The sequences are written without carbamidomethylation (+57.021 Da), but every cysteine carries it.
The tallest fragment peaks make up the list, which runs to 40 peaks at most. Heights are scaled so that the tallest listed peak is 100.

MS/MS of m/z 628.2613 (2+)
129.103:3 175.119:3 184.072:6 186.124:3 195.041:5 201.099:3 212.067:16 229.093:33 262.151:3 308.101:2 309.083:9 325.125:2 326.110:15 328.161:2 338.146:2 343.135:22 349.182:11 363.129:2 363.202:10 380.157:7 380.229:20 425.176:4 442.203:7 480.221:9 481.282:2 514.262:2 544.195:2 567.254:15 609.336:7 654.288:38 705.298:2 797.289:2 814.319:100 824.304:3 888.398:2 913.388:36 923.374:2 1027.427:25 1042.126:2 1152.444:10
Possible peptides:
#1 NNNVCSSMSSR (confidence 99%)
Modified residues: only the fixed ones; Share of listed intensity explained: 77%; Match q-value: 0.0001; Protein: Uncharacterized protein (PF3D7_0811600, Q8IAV1); Stretches of unproven order: none
Labelled peaks:
175.12: y1
262.15: y2
349.18: y3
480.22: y4
567.25: y5
654.29: y6
814.32: y7
913.39: y8
1027.43: y9
229.09: b2
343.14: b3
442.20: b4
797.29: y7-NH3
212.07: b2-NH3
325.13: b3-H2O
326.11: b3-NH3
425.18: b4-NH3
201.10: a2
328.16: NNV internal

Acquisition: The sample analysed here came from Plasmodium falciparum 3D7. Sample details: strain: 3D7; material: schizont-stage parasites (saponin-lysed infected erythrocytes); treatment: vehicle (DMSO); time: 11 hours labelling, 34 to 45 hours post-invasion; medium: RPMI 1640 with Albumax II; extract: YnMyr-labelled proteins, neutravidin enriched. Digestion of the proteins employed trypsin. The instrument in this experiment was Q Exactive.